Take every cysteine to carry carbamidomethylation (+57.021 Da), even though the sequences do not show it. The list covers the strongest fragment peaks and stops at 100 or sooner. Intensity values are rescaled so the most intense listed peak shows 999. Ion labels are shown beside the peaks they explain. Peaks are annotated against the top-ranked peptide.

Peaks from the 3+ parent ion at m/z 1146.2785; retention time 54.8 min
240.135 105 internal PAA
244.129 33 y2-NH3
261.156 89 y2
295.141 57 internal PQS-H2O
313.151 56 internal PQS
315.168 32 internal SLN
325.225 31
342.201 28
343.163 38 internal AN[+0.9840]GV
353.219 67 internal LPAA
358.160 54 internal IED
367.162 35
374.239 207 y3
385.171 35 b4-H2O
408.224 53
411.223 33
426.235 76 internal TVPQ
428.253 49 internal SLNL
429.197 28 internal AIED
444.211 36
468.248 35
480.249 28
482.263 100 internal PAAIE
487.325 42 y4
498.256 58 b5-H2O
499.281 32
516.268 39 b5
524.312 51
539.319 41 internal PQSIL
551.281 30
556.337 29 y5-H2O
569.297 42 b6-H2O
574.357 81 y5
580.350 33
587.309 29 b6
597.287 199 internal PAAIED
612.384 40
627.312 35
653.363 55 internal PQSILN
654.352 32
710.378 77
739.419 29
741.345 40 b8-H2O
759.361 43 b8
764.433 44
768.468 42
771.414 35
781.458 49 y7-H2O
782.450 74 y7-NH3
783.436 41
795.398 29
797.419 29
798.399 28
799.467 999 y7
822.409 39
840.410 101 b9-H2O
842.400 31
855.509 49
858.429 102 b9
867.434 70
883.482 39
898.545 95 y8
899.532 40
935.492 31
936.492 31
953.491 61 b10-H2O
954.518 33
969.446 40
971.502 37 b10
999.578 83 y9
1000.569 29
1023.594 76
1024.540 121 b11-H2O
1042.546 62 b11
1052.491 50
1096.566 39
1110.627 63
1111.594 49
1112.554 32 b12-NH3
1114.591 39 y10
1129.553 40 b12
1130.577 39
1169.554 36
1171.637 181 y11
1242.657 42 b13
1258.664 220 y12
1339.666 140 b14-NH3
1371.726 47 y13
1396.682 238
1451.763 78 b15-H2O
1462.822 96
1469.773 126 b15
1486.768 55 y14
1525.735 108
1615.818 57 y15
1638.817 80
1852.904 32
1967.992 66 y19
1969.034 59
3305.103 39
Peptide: EATTLAN[+0.9840]GVLASLNLPAAIEDISGDTVPQSILNK (strong)
PTMs: deamidation on N7
Molecular formula: C149H250N38O54
Calculated mass: 3435.7985 Da
Intensity explained: 67%
Bonds covered: 22 of 33
Measured neutral mass: 3435.814 Da

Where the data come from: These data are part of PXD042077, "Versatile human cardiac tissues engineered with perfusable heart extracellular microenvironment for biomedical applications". The sample originates from Sus scrofa domesticus. Sample details: material: decellularized heart extracellular matrix hydrogel. The sample was digested using trypsin. Recorded with HCD fragmentation (instrument: Q Exactive HF).